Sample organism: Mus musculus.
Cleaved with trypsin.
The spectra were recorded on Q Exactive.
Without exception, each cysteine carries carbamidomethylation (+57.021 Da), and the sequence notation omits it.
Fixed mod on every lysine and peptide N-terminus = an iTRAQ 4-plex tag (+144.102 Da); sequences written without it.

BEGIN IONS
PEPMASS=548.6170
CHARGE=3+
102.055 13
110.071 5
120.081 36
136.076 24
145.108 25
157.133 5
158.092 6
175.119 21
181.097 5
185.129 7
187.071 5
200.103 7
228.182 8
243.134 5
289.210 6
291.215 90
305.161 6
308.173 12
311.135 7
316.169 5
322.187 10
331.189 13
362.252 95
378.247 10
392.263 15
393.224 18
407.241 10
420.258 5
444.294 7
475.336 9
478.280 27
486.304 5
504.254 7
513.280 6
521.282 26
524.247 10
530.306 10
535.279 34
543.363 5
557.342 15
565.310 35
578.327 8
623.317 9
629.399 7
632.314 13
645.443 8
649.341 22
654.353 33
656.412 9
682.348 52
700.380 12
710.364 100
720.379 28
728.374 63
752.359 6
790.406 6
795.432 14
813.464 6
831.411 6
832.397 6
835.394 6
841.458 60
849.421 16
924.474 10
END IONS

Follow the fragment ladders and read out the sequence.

The precursor ion at m/z 548.6170 carries charge 3+, so its neutral mass is 1642.829 Da.

From a start of water plus a proton (19.018), the y ions read from the C-terminal end:
y1 175.119: +156.101 = R
y2 322.187: +147.068 = F
y3 393.224: +71.037 = A
y4 521.282: +128.058 = Q
y5 649.341: +128.059 = Q
y6 720.379: +71.038 = A
y7 849.421: +129.042 = E
Delta (MH+ - last y): 794.42 = a gap of unknown composition

Reading from the N-terminal end, the b series starts at a proton (1.007):
b1 331.189: +330.182 = W with the terminal +144.10
b3 535.279: +204.090 = a gap, perhaps F + G
b4 682.348: +147.069 = F
b5 795.432: +113.084 = L/I
b6 924.474: +129.042 = E

Reading, N- to C-terminus: W<gap 204.090>FLEAQQAFR (unresolved stretches are given as masses). Each L may be isoleucine.

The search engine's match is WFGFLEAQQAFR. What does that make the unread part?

FG weighs 204.090, for the gap of 204.090.
Total: 1642.838 Da calculated, 1642.829 Da from the precursor.

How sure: firm
Labelled peaks:
- b4, 682.348
- immonium F, 120.081
- b3, 535.279
- a4, 654.353
- y6, 720.379
- y4, 521.282
- intact tag, 145.108
- y5, 649.341
- y1, 175.119
- y3, 393.224
- y7, 849.421
- b5, 795.432
- immonium E, 102.055
- b1, 331.189
- y5-NH3, 632.314
- y2, 322.187
- b6, 924.474
- y4-NH3, 504.254
- y2-NH3, 305.161
- y7-NH3, 832.397
- y1-NH3, 158.092
- y7-H2O, 831.411